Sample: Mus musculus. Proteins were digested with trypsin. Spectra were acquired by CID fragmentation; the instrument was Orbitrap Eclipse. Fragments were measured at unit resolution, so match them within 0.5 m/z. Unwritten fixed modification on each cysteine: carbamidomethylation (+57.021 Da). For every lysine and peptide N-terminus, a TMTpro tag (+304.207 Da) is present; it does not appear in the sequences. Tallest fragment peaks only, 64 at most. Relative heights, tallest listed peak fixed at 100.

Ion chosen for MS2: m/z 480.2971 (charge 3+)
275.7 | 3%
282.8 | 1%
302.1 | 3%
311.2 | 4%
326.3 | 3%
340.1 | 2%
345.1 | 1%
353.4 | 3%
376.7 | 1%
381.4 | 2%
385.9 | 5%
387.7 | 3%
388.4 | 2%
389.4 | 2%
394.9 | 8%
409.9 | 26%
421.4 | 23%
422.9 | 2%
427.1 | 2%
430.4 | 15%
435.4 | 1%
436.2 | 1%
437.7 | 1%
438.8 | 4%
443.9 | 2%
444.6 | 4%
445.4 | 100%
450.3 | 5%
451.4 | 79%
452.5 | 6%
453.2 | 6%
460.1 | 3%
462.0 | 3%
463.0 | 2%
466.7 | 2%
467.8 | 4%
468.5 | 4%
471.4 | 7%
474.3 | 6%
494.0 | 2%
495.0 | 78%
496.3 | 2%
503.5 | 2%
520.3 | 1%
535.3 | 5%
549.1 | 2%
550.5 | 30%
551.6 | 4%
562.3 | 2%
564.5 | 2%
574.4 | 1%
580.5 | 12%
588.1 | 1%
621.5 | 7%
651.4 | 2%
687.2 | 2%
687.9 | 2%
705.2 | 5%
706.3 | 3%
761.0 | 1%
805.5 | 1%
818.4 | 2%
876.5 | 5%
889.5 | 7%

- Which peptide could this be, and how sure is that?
  ADVDLAVK
Probability: 0.98

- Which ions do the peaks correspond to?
    409.9 b5²⁺
  445.4 b6²⁺
  451.4 y1
  452.5 y1 13C
  495.0 b7²⁺
  550.5 y2
  551.6 y2 13C
  621.5 y3
  818.4 b5
  889.5 b6

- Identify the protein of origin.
  Aldehyde dehydrogenase X, mitochondrial (Aldh1b1, Q9CZS1), residues 76 to 83.

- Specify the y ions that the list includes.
  y1, y2 and y3.

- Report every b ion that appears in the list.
  b5, b6 and b7.